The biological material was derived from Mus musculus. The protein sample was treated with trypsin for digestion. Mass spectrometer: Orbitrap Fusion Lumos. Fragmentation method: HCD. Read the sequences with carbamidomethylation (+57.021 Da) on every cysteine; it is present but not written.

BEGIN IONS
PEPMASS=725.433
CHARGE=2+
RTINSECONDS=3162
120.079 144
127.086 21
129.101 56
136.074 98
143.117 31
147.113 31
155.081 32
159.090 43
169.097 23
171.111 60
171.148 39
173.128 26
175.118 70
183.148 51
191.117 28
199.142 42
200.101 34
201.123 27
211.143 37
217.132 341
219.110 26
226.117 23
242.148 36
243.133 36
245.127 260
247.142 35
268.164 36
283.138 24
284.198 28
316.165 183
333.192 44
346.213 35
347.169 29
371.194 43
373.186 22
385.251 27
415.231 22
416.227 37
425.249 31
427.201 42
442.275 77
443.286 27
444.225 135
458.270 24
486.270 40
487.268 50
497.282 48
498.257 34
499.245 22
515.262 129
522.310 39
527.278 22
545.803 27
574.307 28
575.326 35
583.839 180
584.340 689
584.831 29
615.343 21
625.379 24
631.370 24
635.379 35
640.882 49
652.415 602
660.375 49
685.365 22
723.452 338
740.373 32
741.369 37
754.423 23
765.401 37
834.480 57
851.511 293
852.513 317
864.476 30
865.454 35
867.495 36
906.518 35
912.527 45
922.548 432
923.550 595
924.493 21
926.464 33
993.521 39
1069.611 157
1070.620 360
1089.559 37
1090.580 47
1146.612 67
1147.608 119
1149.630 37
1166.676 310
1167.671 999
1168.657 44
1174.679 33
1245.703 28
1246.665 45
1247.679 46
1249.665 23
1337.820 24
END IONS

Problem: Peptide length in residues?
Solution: The peptide is 14 residues long.

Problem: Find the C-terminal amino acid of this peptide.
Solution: Arginine, written R.

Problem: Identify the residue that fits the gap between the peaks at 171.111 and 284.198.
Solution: The gap equals 113.087 and corresponds to leucine or isoleucine (L/I), which has a residue mass of 113.084.

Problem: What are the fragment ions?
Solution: 175.12 (y1) | 385.25 (y3) | 442.28 (y4) | 652.42 (y6) | 723.45 (y7) | 851.51 (y8) | 922.55 (y9) | 1069.61 (y10) | 1166.68 (y11) | 583.84 (y11^2+) | 171.11 (b2) | 284.20 (b3) | 425.25 (y4-17) | 635.38 (y6-17) | 834.48 (y8-17) | 1149.63 (y11-17) | 575.33 (y11-17^2+) | 660.38 (y13-17^2+) | 143.12 (a2) | 268.16 (int. GIP) | 316.17 (int. PFA) | 347.17 (int. FAQ) | 415.23 (int. GIPF) | 444.23 (int. PFAQ) | 515.26 (int. PFAQA) | 120.08 (imm(F)) | 852.51 (y8 13C)

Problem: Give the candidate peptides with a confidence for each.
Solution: LGIPFAQAPLGPLR
How sure: 99%
Lower-ranked matches: none found

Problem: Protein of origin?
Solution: Carboxylesterase 3A (Ces3a, Q63880), residues 64 to 77.

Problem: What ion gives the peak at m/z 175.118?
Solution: At m/z 175.118: y1, corresponding to the last residue (R), charge 1+.

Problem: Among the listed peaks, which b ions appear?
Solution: b2 and b3.

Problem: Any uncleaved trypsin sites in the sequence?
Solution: Missed cleavages: none.